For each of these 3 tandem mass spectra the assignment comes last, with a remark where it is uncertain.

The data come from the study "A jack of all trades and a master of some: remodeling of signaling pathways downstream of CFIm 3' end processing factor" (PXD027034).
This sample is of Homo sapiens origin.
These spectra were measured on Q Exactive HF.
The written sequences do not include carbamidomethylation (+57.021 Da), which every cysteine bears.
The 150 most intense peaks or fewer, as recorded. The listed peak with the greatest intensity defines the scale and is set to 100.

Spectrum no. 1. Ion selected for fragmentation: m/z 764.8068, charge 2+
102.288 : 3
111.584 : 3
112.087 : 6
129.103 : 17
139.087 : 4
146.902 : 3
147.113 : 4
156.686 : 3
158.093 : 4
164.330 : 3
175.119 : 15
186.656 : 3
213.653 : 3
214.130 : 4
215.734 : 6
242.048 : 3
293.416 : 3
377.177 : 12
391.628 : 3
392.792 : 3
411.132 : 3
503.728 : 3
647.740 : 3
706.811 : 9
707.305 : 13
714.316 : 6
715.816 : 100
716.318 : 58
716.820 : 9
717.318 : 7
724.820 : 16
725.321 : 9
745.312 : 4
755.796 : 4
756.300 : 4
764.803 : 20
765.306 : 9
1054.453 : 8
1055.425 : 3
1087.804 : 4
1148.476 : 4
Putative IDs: not identified
Neutral mass: 1527.599 Da

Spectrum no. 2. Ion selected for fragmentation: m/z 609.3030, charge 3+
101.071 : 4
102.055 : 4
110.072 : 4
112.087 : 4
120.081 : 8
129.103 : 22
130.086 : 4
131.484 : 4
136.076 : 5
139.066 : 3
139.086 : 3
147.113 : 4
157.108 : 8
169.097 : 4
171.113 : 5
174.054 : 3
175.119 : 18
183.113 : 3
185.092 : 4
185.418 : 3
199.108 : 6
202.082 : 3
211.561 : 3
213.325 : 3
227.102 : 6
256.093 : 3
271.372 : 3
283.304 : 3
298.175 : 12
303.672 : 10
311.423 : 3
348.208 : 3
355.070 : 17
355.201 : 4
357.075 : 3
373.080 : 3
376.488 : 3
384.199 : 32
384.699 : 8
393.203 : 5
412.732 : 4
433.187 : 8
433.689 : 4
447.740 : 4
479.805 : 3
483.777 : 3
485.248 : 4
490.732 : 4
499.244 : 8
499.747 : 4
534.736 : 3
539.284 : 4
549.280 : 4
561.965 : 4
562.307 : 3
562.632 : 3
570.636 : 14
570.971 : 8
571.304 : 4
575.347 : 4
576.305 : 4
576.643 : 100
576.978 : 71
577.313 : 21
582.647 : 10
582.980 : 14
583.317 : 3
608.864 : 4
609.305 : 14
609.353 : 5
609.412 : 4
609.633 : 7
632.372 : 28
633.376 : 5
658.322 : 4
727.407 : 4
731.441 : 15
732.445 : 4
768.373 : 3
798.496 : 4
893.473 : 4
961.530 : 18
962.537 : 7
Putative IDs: no reliable match
Neutral mass: 1824.887 Da

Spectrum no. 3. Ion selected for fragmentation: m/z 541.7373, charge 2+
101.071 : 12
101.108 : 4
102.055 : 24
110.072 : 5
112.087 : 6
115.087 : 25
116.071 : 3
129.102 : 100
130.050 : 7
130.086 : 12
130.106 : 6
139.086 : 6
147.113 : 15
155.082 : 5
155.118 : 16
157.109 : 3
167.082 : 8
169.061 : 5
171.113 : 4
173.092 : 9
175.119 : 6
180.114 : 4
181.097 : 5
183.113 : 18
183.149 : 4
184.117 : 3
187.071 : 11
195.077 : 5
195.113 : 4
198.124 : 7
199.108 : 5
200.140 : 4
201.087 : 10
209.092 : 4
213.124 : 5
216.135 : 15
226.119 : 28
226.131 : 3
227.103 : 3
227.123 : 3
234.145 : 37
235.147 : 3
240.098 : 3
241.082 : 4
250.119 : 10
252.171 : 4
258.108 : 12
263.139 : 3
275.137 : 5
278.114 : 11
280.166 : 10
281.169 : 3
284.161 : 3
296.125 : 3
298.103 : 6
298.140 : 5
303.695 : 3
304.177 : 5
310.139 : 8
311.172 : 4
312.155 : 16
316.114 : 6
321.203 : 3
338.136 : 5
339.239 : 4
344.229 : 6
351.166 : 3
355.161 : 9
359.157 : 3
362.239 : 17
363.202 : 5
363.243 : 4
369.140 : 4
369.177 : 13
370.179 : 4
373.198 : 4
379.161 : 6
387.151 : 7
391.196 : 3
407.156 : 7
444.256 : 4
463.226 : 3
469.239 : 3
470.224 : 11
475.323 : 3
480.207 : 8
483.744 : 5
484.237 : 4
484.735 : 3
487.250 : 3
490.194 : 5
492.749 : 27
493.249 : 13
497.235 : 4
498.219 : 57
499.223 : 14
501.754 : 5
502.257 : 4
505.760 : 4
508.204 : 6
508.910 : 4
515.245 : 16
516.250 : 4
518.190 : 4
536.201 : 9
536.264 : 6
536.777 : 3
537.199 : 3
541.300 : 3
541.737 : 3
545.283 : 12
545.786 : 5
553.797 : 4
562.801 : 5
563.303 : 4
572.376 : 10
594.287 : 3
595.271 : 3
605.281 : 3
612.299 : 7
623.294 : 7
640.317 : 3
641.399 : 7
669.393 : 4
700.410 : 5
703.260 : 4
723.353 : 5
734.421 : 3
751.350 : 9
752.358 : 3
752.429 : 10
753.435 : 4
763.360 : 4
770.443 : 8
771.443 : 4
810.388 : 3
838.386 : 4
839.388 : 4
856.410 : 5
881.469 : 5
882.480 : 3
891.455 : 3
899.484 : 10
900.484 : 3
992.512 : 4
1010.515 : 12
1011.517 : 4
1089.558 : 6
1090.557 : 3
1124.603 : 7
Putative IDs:
1. RFS[Phospho]YSQSK [high, 95%]
Calculated monoisotopic mass: 1081.4594 Da; Bonds covered: 4 of 7; Neutral mass: 1081.460 Da
Fragment ions:
imm Q: 101.071
imm K: 101.108
imm R-NH3: 112.087
y1-H2O: 129.102
y1-NH3: 130.086
y1-H2O M+1: 130.106
y1: 147.113
y2-H2O: 216.135
y2: 234.145
y2 M+1: 235.147
y5-NH3++: 298.140
b2: 304.177
b5-H3PO4++: 312.155
b3-H3PO4: 373.198
precursor-H3PO4++: 492.749
precursor-H3PO4++ M+1: 493.249
b4-H3PO4: 536.264
precursor++: 541.737
y5-H2O: 594.287
y5-NH3: 595.271
y5: 612.299
b5-H3PO4: 623.294
b5-H2O: 703.260
b6-H3PO4: 751.350
b6-H3PO4 M+1: 752.358
b7-H3PO4: 838.386
b7-H3PO4 M+1: 839.388